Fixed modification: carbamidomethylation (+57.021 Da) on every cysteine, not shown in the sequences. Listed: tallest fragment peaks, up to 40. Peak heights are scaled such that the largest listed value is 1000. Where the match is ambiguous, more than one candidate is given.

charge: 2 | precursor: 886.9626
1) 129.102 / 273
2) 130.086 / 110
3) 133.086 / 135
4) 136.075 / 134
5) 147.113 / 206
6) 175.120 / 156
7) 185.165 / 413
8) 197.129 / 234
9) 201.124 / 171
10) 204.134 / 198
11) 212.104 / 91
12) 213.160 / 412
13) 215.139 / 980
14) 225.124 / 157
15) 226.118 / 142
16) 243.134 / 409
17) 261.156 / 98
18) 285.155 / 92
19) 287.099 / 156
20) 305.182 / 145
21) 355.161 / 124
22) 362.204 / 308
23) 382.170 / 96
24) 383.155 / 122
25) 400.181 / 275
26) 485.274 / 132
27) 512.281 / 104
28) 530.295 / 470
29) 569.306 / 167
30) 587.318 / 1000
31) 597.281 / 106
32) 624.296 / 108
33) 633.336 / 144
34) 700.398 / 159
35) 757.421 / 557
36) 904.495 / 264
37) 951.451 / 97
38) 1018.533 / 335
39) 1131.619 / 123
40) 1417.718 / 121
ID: EILGNDINFGIGPAGTGK (prob. 99%)
Intensity explained: 72%
Bonds covered: 13 of 17
Precursor neutral mass: 1771.911 Da
Order not shown by the fragments: E1-I2, G4-D6, P13-A14
Fragment assignments:
| m/z | ion |
|---|---|
| 147.113 | y(1)+ |
| 204.134 | y(2)+ |
| 305.182 | y(3)+ |
| 362.204 | y(4)+ |
| 530.295 | y(6)+ |
| 587.318 | y(7)+ |
| 700.398 | y(8)+ |
| 757.421 | y(9)+ |
| 904.495 | y(10)+ |
| 1018.533 | y(11)+ |
| 1131.619 | y(12)+ |
| 1417.718 | y(15)+ |
| 243.134 | b(2)+ |
| 129.102 | y(1)-H2O+ |
| 130.086 | y(1)-NH3+ |
| 512.281 | y(6)-H2O+ |
| 569.306 | y(7)-H2O+ |
| 225.124 | b(2)-H2O+ |
| 624.296 | b(6)-H2O+ |
| 215.139 | a(2)+ |
| 226.118 | internal GPA |
| 285.155 | internal LGN |
| 287.099 | internal GND |
| 400.181 | internal LGND |

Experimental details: For digestion, trypsin was used. Recorded with HCD fragmentation (instrument: Q Exactive).